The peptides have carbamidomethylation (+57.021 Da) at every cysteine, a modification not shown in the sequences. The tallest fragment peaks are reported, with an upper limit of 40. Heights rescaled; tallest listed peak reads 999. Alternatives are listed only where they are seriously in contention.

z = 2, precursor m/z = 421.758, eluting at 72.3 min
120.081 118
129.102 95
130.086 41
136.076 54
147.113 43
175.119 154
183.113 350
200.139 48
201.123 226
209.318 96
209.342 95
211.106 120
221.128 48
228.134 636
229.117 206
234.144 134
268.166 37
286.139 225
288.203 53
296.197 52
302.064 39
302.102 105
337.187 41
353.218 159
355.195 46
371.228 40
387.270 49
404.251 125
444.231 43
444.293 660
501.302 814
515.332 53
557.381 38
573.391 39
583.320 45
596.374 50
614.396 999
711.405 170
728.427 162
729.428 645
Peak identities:
175.119  y1
288.203  y2
387.270  y3
444.293  y4
557.381  y5
614.396  y6
729.428  y7
229.117  b2
286.139  b3
711.405  y7-H2O
211.106  b2-H2O
201.123  a2
228.134  int GLG
Hits:
* LDGLGVLR (very strong)
PTMs: none
Bond coverage: 7 of 7
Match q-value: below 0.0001
Protein's organism: Liquorilactobacillus hordei
Measured neutral mass: 841.501 Da

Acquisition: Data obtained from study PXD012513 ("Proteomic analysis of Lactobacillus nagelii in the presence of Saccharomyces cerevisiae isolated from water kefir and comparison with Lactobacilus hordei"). Protease: trypsin. MS2 spectra: HCD, acquired on Q Exactive HF.